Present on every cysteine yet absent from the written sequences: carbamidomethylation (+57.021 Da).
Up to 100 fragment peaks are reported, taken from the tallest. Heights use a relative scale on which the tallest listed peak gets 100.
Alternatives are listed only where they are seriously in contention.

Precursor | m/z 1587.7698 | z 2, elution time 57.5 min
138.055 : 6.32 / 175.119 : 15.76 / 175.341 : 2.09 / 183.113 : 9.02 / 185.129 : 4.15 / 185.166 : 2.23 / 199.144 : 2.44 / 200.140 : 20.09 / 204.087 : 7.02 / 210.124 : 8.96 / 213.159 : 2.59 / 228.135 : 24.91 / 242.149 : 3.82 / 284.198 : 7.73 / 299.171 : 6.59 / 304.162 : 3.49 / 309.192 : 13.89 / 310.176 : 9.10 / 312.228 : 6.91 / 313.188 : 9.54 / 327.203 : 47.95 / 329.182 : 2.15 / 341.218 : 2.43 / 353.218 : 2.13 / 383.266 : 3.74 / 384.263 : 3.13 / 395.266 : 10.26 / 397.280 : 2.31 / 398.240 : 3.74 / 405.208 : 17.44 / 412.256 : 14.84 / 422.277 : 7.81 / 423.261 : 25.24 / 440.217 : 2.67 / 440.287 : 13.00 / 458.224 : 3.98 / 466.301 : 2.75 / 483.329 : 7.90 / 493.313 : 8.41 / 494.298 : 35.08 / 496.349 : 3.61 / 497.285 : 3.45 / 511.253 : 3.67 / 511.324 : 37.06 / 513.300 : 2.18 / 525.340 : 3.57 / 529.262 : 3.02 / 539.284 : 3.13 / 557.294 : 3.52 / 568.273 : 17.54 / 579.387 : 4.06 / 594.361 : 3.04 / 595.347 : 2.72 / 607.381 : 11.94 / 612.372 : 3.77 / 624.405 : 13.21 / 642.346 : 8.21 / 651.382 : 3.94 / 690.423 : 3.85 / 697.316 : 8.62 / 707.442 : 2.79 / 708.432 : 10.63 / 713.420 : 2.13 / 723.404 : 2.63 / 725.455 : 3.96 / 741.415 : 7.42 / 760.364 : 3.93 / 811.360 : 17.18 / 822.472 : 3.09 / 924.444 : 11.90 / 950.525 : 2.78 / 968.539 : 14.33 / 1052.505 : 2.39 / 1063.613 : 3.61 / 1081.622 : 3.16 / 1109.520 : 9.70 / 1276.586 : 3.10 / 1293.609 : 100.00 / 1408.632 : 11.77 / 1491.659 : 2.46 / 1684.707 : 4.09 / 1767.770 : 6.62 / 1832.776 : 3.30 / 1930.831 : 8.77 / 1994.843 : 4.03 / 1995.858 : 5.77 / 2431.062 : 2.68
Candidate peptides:
1. QVVIALTGGELVYFEM[Oxidation]DPSGQLNEYTER (prob. 99%)
Elemental formula: C140H216N34O48S | Theoretical neutral mass: 3173.5227 Da | Cleavages seen: 21 of 27 | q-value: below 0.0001
Peak identities: 175.119 y(1) | 304.162 y(2) | 405.208 y(3) | 568.273 y(4) | 697.316 y(5) | 811.360 y(6) | 924.444 y(7) | 1052.505 y(8) | 1109.520 y(9) | 1293.609 y(11) | 1408.632 y(12) | 1684.707 y(14) | 1994.843 y(16) | 228.135 b(2) | 327.203 b(3) | 440.287 b(4) | 511.324 b(5) | 624.405 b(6) | 725.455 b(7) | 968.539 b(10) | 1081.622 b(11) | 1276.586 y(11)-NH3 | 210.124 b(2)-H2O | 309.192 b(3)-H2O | 310.176 b(3)-NH3 | 422.277 b(4)-H2O | 423.261 b(4)-NH3 | 493.313 b(5)-H2O | 494.298 b(5)-NH3 | 607.381 b(6)-NH3 | 707.442 b(7)-H2O | 708.432 b(7)-NH3 | 822.472 b(9)-NH3 | 950.525 b(10)-H2O | 1063.613 b(11)-H2O | 200.140 a(2) | 483.329 a(5) | 185.129 internal-IA | 185.166 internal-VI-CO | 199.144 internal-VV | 213.159 internal-VI | 242.149 internal-QL | 284.198 internal-VIA | 299.171 internal-GQL | 312.228 internal-VVI | 329.182 internal-LTGG | 383.266 internal-VVIA | 397.280 internal-VIAL | 1995.858 y(16) isotope

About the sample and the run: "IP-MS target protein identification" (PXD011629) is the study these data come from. Sample details: material: SDS-PAGE gel band of immunoprecipitate; treatment: immunoprecipitation with monoclonal antibody; extract: antibody pull-down, in-gel digest. Enzyme used for proteolysis: trypsin. Which fragmentation method? HCD.